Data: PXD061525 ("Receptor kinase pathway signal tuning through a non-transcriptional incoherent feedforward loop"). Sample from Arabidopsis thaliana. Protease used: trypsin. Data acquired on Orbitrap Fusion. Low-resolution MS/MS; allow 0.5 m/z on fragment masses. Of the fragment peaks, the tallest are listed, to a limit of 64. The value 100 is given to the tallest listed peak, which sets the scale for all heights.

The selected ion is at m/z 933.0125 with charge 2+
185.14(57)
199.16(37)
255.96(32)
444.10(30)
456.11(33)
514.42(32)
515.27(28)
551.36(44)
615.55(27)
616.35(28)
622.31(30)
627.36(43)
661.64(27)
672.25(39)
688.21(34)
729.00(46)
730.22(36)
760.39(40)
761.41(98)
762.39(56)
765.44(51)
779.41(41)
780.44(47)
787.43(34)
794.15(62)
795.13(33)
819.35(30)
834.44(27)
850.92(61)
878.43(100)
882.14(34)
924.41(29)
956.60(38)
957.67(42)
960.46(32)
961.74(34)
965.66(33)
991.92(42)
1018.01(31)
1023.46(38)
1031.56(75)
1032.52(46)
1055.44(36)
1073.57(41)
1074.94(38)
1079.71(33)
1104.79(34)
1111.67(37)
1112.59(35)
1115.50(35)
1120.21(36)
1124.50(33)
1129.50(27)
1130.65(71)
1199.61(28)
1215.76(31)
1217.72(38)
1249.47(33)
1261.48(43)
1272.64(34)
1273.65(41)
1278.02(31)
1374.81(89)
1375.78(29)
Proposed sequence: LVYDPFVGTGSILVSAAR
Chance of being right: 0.90
Also possible: none close
PTMs: none
Formula: C86H137N21O25
Matched intensity: 19%
Neutral mass: 1864.010 Da
Interpreted peaks:
185.14: a_2+
616.35: y_6+
688.21: y_14++
834.44: b_7+
1031.56: y_11+
1032.52: y_11+ iso1
1130.65: y_12+
1249.47: b_12+
1374.81: y_14+
1375.78: y_14+ iso1